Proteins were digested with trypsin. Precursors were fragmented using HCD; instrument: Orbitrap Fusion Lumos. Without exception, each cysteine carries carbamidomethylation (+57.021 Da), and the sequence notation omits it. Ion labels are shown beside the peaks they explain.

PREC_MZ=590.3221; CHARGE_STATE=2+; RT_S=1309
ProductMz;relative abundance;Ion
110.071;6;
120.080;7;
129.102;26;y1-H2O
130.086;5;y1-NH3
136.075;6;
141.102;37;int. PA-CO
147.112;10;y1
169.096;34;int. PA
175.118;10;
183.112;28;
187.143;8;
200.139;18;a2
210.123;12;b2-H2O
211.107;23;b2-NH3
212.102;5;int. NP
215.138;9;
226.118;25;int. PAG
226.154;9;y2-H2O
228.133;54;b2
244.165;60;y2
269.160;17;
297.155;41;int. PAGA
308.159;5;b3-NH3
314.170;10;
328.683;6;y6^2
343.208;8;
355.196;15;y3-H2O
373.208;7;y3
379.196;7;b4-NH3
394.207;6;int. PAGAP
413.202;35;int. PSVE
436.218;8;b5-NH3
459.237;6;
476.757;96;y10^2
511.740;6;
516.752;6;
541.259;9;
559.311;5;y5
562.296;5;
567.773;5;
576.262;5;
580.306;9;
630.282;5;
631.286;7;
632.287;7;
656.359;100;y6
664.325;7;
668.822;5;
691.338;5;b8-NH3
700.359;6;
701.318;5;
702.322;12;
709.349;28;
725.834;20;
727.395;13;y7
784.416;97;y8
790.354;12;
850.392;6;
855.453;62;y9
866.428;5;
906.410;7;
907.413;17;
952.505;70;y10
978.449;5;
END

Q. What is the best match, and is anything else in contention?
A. LNPAGAPSVEPK
Certainty: confident

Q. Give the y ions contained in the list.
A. y1, y2, y3, y5, y6, y7, y8, y9 and y10.

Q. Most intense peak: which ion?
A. m/z 656.359: y6, the last 6 residues (PSVEPK), charge 1+.

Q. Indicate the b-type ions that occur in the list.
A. b2.

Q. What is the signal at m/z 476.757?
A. m/z 476.757: y10^2, the last 10 residues (PAGAPSVEPK), charge 2+.